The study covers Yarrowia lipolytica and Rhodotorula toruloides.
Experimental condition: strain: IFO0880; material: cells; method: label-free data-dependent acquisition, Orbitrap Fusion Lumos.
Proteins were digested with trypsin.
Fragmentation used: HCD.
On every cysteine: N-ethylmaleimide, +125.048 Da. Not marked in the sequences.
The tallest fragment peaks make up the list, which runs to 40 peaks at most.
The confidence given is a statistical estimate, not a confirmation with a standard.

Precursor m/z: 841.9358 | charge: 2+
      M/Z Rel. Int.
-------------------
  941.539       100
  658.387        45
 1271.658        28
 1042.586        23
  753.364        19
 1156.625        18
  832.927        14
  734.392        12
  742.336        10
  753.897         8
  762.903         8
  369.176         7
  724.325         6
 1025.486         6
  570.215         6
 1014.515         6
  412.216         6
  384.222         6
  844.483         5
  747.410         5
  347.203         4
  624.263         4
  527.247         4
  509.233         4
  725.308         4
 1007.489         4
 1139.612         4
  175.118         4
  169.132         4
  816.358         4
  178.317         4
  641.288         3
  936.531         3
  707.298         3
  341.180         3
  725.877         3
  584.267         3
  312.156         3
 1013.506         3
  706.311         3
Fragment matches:
- 175.118: y1 +R
- 347.203: y3 +AT
- 658.387: y6 +PTL
- 844.483: y8 +SV
- 941.539: y9 +P
- 1042.586: y10 +T
- 1156.625: y11 +N
- 1271.658: y12 +D
- 734.392: y14++ +PV
- 762.903: y15++ +G
- 412.216: b5
- 527.247: b6 +D
- 641.288: b7 +N
- 742.336: b8 +T
- 1025.486: b11 +PSV
- 1139.612: y11-NH3
- 725.877: y14-NH3++
- 753.897: y15-H2O++
- 509.233: b6-H2O
- 624.263: b7-NH3
- 724.325: b8-H2O
- 725.308: b8-NH3
- 384.222: a5
- 832.927: precursor-H2O++
- 312.156: int(PVD)
- 341.180: int(SGPV)
- 369.176: int(GPVD)
Candidates:
1) ASGPVDNTPSVPTLATR (prob. 99%)
Mods: none; Elemental formula: C71H119N21O26; Calculated monoisotopic mass: 1681.8635 Da; Explained intensity: 84%; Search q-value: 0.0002